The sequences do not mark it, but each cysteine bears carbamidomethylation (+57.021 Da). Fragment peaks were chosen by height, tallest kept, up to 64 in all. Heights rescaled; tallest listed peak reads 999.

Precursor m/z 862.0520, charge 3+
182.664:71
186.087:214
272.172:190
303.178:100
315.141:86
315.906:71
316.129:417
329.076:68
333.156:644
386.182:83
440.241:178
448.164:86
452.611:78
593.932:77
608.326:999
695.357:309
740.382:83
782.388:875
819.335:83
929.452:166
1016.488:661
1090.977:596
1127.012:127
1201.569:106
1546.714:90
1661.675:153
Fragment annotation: y3 +GAR 303.178, y4 +H 440.241, y6 +PA 608.326, y7 +S 695.357, y8 +S 782.388, y9 +F 929.452, y10 +S 1016.488, y12 +GQ 1201.569, y21 2+ 1090.977, b2 +QG 186.087, b3 +F 333.156, b3-H2O 315.141, b3-NH3 316.129, b4-H2O 386.182, b16-H2O 2+ 819.335
Matches:
- QGFAPDGIHDSEEGQSFSSPAHGAR	0.99
Mods: none
Formula: C109H158N34O40
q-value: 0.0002
Species: Nitrososphaera viennensis
Measured neutral mass: 2583.134 Da

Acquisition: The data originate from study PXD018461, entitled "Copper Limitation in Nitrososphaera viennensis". The sample originates from Nitrososphaera viennensis EN76. Recorded for this sample: strain: EN76; material: cells; treatment: copper limitation (TETA chelator); time: 13 days; extract: TRIzol protein extract. Digestion: trypsin. MS used: Q Exactive Plus. Fragments with a clear isotope pattern were recalculated as singly charged ions.